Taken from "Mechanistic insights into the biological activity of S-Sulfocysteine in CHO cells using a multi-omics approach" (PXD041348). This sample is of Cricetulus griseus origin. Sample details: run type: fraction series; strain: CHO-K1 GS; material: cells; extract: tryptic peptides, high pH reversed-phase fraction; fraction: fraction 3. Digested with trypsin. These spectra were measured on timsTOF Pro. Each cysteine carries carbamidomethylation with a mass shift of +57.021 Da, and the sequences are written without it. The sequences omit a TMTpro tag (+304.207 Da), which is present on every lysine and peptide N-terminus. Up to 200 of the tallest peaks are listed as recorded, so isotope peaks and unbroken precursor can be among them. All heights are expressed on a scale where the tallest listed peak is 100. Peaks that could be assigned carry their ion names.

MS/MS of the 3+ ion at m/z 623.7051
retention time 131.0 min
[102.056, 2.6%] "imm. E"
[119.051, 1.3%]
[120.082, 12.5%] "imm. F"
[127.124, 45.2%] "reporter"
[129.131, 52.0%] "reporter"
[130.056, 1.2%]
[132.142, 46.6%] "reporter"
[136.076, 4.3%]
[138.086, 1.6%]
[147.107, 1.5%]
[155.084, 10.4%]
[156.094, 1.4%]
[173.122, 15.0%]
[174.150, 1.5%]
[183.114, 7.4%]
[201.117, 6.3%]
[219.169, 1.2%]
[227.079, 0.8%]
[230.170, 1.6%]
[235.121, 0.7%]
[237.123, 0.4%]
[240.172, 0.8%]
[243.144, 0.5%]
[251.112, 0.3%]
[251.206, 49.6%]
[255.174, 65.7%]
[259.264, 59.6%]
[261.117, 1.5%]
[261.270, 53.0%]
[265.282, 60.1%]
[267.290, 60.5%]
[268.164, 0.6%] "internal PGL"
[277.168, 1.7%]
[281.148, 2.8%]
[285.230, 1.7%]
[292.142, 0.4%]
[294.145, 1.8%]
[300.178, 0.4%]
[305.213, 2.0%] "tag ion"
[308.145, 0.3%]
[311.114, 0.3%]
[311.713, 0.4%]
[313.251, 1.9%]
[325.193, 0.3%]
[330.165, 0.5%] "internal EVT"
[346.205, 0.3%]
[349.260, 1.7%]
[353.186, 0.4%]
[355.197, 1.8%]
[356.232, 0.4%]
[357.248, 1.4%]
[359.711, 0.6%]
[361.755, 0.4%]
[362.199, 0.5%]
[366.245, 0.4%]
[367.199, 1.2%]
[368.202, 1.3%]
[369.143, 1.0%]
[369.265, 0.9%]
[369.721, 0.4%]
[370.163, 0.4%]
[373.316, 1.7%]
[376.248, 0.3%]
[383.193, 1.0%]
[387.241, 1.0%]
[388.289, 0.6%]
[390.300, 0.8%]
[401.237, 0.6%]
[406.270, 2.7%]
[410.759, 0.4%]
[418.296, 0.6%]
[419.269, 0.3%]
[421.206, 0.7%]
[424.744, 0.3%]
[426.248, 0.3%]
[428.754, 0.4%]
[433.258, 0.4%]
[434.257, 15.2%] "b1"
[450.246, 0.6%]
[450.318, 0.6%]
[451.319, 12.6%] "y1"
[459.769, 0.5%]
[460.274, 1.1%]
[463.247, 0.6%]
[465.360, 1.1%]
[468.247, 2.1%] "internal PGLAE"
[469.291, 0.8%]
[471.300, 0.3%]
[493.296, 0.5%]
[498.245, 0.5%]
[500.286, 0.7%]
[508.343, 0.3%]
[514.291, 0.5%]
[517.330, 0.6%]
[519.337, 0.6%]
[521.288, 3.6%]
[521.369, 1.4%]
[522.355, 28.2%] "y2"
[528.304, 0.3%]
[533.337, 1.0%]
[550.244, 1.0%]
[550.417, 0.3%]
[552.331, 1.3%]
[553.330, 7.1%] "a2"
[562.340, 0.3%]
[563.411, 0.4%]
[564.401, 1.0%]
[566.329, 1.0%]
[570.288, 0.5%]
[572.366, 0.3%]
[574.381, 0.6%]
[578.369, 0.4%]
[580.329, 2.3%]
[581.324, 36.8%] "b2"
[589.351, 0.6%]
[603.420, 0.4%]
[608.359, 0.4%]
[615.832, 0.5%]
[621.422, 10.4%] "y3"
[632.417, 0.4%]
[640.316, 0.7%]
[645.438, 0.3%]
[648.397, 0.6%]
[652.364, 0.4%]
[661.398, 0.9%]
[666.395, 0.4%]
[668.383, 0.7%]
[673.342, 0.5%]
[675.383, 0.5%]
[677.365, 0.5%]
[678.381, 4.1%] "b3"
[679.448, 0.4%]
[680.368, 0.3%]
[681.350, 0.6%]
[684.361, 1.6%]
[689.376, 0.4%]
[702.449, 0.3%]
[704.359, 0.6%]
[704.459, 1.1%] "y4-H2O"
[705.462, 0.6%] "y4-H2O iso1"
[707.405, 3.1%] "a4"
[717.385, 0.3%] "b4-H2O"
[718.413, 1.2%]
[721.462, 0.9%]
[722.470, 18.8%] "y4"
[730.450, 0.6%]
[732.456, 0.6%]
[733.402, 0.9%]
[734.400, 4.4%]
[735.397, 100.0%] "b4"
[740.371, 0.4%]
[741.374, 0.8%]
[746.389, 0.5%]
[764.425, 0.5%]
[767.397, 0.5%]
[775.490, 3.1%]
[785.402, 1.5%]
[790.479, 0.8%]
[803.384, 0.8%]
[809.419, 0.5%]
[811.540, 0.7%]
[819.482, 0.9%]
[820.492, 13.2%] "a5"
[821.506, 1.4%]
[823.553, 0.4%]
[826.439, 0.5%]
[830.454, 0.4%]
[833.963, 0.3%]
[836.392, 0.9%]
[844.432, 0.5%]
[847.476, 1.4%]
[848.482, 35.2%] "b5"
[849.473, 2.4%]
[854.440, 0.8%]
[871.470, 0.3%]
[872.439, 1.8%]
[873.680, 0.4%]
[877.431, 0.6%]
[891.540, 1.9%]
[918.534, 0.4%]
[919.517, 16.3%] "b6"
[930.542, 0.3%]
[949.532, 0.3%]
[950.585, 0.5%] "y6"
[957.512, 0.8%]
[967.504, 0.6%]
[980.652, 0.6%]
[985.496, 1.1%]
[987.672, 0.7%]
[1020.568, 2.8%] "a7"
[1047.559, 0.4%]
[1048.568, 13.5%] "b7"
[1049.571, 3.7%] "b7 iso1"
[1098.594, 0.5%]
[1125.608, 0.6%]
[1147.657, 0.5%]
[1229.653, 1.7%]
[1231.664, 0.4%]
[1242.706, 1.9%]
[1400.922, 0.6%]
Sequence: EFPGLAEVTVAK
Estimated confidence: confident, 99%
Formula: C74[13C]14H143N15[15N]4O24; Bonds covered: 11 of 11; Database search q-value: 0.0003; Neutral mass: 1868.093 Da